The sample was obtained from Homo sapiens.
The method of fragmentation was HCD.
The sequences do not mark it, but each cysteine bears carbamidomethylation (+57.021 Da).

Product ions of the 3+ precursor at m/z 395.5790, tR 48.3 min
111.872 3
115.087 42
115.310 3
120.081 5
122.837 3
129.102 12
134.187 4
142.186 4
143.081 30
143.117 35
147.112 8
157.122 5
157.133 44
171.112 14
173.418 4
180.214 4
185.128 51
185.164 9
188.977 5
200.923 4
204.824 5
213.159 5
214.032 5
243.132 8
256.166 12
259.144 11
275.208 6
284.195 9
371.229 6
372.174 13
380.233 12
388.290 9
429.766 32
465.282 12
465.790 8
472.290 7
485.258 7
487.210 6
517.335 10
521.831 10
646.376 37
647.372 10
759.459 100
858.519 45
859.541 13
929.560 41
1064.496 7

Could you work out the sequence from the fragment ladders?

The precursor is at m/z 395.5790, its charge is 3+, and its neutral mass is 1183.715 Da.

y series read C-terminus first; origin at water plus a proton (19.018):
y1 147.112: +128.094 = K
y2 275.208: +128.096 = K
y3 388.290: +113.082 = L/I
y4 517.335: +129.045 = E
y5 646.376: +129.041 = E
y6 759.459: +113.083 = L/I
y7 858.519: +99.060 = V
y8 929.560: +71.041 = A
Last y ion to MH+: 255.16 = a gap, perhaps R + V

Stepping through the b ions from the N-terminus, beginning from a proton (1.007):
b2 143.081: +142.074 = a mass that would fit A + A
b3 256.166: +113.085 = L/I

Putting the steps together: <gap 142.074>LAVLEELKK. This is not a full sequence. Read L as L or I.

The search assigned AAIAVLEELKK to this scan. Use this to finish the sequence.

The gap of 142.074 is AA, calculated 142.074.
The peptide's calculated mass is 1183.718 Da.

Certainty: very strong
Annotated peaks: 115.09 -> a2+; 129.10 -> y1-H2O+; 143.08 -> b2+; 143.12 -> internal AV-CO; 147.11 -> y1+; 157.13 -> internal AI-CO; 171.11 -> internal AV; 185.13 -> internal AI; 185.16 -> internal VL-CO; 213.16 -> internal VL; 243.13 -> internal LE; 256.17 -> b3+; 275.21 -> y2+; 284.20 -> internal IAV; 371.23 -> y6-H2O++; 372.17 -> internal LEE; 380.23 -> y6++; 388.29 -> y3+; 429.77 -> y7++; 465.28 -> y8++; 485.26 -> internal LEEL; 517.34 -> y4+; 521.83 -> y9++; 646.38 -> y5+; 759.46 -> y6+; 858.52 -> y7+; 929.56 -> y8+